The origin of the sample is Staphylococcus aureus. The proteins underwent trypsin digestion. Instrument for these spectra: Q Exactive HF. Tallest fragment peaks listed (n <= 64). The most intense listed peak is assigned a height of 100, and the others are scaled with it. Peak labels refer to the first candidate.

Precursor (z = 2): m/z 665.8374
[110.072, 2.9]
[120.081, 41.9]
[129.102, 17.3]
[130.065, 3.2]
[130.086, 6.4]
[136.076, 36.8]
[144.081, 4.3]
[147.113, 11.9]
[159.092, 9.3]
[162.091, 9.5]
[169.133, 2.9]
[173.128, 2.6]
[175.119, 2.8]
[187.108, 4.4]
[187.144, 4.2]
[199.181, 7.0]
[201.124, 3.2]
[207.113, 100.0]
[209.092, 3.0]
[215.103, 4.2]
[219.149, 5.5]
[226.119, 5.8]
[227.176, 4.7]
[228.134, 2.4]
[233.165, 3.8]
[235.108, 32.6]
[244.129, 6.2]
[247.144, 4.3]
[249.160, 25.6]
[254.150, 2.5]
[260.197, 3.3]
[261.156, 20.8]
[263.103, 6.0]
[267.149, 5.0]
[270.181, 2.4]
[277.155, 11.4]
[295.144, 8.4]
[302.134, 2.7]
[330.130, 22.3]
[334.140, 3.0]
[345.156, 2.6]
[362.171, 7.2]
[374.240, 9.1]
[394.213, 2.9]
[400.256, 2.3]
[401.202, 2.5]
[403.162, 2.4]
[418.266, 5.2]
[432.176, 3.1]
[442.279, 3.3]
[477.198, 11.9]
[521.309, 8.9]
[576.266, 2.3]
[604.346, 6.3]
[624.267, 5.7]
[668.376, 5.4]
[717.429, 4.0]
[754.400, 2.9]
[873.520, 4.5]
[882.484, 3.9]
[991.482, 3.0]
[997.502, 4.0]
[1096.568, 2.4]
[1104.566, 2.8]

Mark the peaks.
147.113 -> y1 +K; 261.156 -> y2 +N; 374.240 -> y3 +I; 521.309 -> y4 +F; 668.376 -> y5 +F; 997.502 -> y8 +DDV; 1096.568 -> y9 +V; 235.108 -> b2 +SF; 129.102 -> y1-H2O; 130.086 -> y1-NH3; 244.129 -> y2-NH3; 207.113 -> a2; 187.108 -> VD-CO internal; 215.103 -> VD internal; 219.149 -> FV-CO internal; 228.134 -> IN internal; 247.144 -> FV internal; 267.149 -> FF-CO internal; 295.144 -> FF internal; 330.130 -> VDD internal; 362.171 -> FVD internal; 394.213 -> VFF internal; 477.198 -> FVDD internal; 120.081 -> immonium F

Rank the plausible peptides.
1. SFVDDVFFINK - confident, 99%

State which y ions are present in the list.
y1, y2, y3, y4, y5, y8 and y9.

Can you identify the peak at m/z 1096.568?
It is y9 at m/z 1096.568: the last 9 residues (VDDVFFINK), charge 1+.

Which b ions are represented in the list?
b2.